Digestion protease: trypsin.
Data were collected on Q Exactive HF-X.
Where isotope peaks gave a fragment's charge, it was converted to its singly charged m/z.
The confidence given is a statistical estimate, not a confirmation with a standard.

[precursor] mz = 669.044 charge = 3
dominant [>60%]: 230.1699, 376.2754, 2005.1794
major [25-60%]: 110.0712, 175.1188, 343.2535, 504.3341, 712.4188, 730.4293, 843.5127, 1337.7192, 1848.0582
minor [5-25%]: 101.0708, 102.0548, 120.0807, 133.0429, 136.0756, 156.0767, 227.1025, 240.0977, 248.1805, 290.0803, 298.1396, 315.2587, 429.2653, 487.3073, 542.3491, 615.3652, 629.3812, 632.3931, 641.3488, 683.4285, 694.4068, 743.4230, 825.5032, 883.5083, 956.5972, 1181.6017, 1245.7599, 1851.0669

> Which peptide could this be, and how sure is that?
(tmt)-QALSTLLC(cam)EQQQK(tmt)
Confidence: 0.99

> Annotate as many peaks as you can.
immonium Q = 101.0708, immonium E = 102.0548, immonium C(cam) = 133.0429, cleaved tag = 230.1699, y1 = 376.2754, b2 = 429.2653, y2-NH3 = 487.3073, y2 = 504.3341, b3 = 542.3491, y3-NH3 = 615.3652, b4 = 629.3812, y3 = 632.3931, b5-H2O = 712.4188, b5 = 730.4293, y4-NH3 = 743.4230, b6-H2O = 825.5032, b6 = 843.5127, b7 = 956.5972

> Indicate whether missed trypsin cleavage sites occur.
The peptide contains none.

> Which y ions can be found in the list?
y1, y2 and y3.